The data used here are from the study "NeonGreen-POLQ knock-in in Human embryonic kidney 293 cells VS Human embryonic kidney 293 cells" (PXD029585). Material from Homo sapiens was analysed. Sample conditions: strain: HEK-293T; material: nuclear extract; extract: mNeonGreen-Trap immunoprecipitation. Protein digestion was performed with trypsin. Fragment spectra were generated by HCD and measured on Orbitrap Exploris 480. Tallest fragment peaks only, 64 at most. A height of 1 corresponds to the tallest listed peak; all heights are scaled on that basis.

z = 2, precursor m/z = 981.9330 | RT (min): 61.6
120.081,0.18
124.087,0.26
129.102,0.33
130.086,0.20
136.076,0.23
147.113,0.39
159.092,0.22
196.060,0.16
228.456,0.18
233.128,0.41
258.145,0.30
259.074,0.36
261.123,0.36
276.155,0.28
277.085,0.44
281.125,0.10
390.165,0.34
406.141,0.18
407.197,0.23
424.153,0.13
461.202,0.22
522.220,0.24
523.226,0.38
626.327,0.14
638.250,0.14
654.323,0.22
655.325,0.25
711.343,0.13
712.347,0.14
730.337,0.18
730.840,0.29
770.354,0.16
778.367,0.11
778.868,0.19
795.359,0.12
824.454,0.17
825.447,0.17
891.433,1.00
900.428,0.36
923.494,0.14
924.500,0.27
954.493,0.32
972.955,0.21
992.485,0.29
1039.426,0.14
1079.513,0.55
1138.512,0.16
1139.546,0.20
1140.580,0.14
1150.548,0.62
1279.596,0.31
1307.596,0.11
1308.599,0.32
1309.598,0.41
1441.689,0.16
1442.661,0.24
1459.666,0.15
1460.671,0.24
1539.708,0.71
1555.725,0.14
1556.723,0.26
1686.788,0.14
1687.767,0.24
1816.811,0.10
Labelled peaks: {"523.226": "y5", "891.433": "y9", "992.485": "y10 +T", "1079.513": "y11 +S", "1150.548": "y12 +A", "1279.596": "y13 +E", "1442.661": "y14 +Y", "1539.708": "y15 +P", "770.354": "y15 2+", "1686.788": "y16 +F", "277.085": "b2 +EM[Oxidation]", "424.153": "b3 +F", "259.074": "b2-H2O", "406.141": "b3-H2O", "258.145": "internal GIS", "390.165": "internal PYE", "461.202": "internal PYEA", "120.081": "Imm-F", "136.076": "Imm-Y"}
Leading candidate: EM[Oxidation]FPYEASTPTGISASCR, probability 99%
PTMs: oxidation on M2
Backbone bonds with an ion: 9 of 17
Protein match: Lamina-associated polypeptide 2, isoforms beta/gamma (TMPO, P42167)
Protein positions: 347-364
Protein's organism: Homo sapiens
Observed mass: 1961.851 Da
Stretches of unproven order: E1-M2, P10-I13, S14-R18